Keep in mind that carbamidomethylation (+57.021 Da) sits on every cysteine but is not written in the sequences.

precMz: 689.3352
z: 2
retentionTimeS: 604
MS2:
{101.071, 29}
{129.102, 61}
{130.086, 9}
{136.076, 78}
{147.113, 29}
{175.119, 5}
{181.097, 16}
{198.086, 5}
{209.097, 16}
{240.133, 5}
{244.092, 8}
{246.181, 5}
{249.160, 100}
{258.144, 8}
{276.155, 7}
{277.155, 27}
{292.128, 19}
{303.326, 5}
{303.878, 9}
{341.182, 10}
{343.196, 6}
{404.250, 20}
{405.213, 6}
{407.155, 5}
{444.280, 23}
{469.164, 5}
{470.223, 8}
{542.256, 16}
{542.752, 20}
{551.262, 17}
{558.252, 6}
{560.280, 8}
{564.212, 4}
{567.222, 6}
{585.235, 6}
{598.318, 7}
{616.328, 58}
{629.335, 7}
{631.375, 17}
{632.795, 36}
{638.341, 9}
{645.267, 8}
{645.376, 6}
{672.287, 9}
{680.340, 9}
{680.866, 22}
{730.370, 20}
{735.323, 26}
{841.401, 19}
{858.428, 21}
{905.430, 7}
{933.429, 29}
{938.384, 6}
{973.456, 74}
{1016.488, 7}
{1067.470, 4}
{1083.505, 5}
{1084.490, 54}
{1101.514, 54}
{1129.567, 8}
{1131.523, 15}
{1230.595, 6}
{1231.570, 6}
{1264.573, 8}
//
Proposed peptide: LYQDQNPDKEK
Estimated probability: 0.99
Close rivals: nothing close
Chemical formula: C59H92N16O22 | Monoisotopic mass: 1376.6572 Da | Intensity explained: 67% | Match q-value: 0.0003 | Taxon: Homo sapiens | Stretches of unproven order: P7-D8
Annotated peaks: 101.071 = imm. Q, 129.102 = y1-18, 130.086 = y1-17, 136.076 = imm. Y, 147.113 = y1, 244.092 = internal QD, 249.160 = a2, 258.144 = y2-18, 276.155 = y2, 277.155 = b2, 292.128 = internal YQ, 341.182 = internal PDK, 404.250 = y3, 405.213 = b3, 407.155 = internal YQD, 470.223 = internal PDKE, 542.256 = y9-18(2+), 542.752 = b9-18(2+), 551.262 = y9(2+), 598.318 = y5-18, 616.328 = y5, 632.795 = y10(2+), 730.370 = y6, 841.401 = y7-17, 858.428 = y7, 973.456 = y8, 1083.505 = y9-18, 1101.514 = y9, 1264.573 = y10

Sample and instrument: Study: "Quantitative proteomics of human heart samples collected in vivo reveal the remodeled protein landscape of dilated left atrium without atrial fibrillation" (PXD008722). The sample comes from Homo sapiens. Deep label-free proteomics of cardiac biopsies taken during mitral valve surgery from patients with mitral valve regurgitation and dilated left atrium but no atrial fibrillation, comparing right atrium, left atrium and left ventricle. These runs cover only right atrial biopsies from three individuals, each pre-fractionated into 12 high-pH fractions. Sample conditions: material: right atrium biopsy; clinical group: mitral valve regurgitation; fraction: 9. Protease for the digest: trypsin. MS/MS on Q Exactive, fragmentation by HCD.